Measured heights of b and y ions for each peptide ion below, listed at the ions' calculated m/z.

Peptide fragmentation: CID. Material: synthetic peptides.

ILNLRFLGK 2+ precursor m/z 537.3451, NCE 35
204.134 ... 21 <y2>
227.175 ... 15 <b2>
232.647 ... 2 <y4^2>
317.218 ... 7 <y3>
341.218 ... 12 <b3>
367.240 ... 1 <y6^2>
424.261 ... 60 <y7^2>
435.782 ... 2 <b7^2>
454.302 ... 2 <b4>
464.287 ... 17 <y4>
480.803 ... 69 <y8^2>
610.404 ... 15 <b5>
620.388 ... 23 <y5>
733.472 ... 22 <y6>
757.472 ... 13 <b6>
847.515 ... 100 <y7>
870.556 ... 59 <b7>
927.577 ... 35 <b8>
960.599 ... 12 <y8>

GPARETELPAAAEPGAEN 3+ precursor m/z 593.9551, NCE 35
262.103 ... 2 <y2>
427.722 ... 6 <b8^2>
476.248 ... 2 <b9^2>
487.215 ... 14 <y5>
511.767 ... 4 <b10^2>
547.285 ... 10 <b11^2>
582.804 ... 12 <b12^2>
616.257 ... 5 <y6>
647.325 ... 39 <b13^2>
687.294 ... 3 <y7>
724.362 ... 4 <b15^2>
741.353 ... 9 <b7>
758.332 ... 3 <y8>
759.881 ... 36 <b16^2>
824.402 ... 100 <b17^2>
854.437 ... 4 <b8>
926.421 ... 2 <y10>

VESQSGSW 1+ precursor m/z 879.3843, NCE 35
292.129 ... 2 <y2>
316.150 ... 3 <b3>
436.183 ... 19 <y4>
444.209 ... 22 <b4>
531.241 ... 20 <b5>
564.241 ... 24 <y5>
588.262 ... 25 <b6>
651.273 ... 100 <y6>
675.294 ... 79 <b7>
780.316 ... 3 <y7>

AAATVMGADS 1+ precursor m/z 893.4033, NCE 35
414.235 ... 10 <b5>
480.176 ... 25 <y5>
545.275 ... 20 <b6>
579.244 ... 10 <y6>
602.297 ... 10 <b7>
673.334 ... 38 <b8>
680.292 ... 9 <y7>
751.329 ... 7 <y8>
788.361 ... 100 <b9>

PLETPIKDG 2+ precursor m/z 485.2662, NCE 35
191.066 ... 8 <y2>
211.144 ... 57 <b2>
216.626 ... 3 <y4^2>
265.153 ... 2 <y5^2>
319.161 ... 28 <y3>
340.187 ... 35 <b3>
380.198 ... 3 <y7^2>
390.237 ... 2 <b7^2>
432.245 ... 5 <y4>
436.740 ... 3 <y8^2>
441.234 ... 48 <b4>
447.750 ... 80 <b8^2>
529.298 ... 67 <y5>
538.287 ... 7 <b5>
630.346 ... 55 <y6>
651.371 ... 40 <b6>
759.388 ... 100 <y7>
779.466 ... 13 <b7>
872.472 ... 20 <y8>

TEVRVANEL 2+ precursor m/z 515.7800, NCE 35
231.098 ... 28 <b2>
261.145 ... 6 <y2>
330.166 ... 5 <b3>
375.187 ... 24 <y3>
385.711 ... 4 <b7^2>
400.735 ... 3 <y7^2>
446.225 ... 6 <y4>
450.233 ... 100 <b8^2>
486.267 ... 14 <b4>
545.293 ... 11 <y5>
585.336 ... 12 <b5>
656.373 ... 43 <b6>
701.394 ... 14 <y6>
770.416 ... 26 <b7>
800.462 ... 48 <y7>
899.458 ... 22 <b8>

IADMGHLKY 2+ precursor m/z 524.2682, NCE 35
182.081 ... 21 <y1>
185.128 ... 36 <b2>
280.663 ... 1 <y4^2>
300.155 ... 43 <b3>
310.176 ... 32 <y2>
374.694 ... 11 <y6^2>
423.260 ... 24 <y3>
431.196 ... 5 <b4>
432.208 ... 60 <y7^2>
433.731 ... 100 <b8^2>
467.726 ... 46 <y8^2>
488.217 ... 8 <b5>
560.319 ... 10 <y4>
617.341 ... 39 <y5>
625.276 ... 28 <b6>
738.360 ... 48 <b7>
748.381 ... 43 <y6>
863.408 ... 100 <y7>
866.455 ... 44 <b8>
934.445 ... 35 <y8>

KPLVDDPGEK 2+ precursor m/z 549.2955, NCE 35
226.155 ... 2 <b2>
430.230 ... 100 <y4>
438.307 ... 1 <b4>
485.248 ... 8 <y9^2>
660.284 ... 2 <y6>
668.361 ... 90 <b6>
759.352 ... 2 <y7>
872.436 ... 3 <y8>
951.478 ... 2 <b9>
969.489 ... 7 <y9>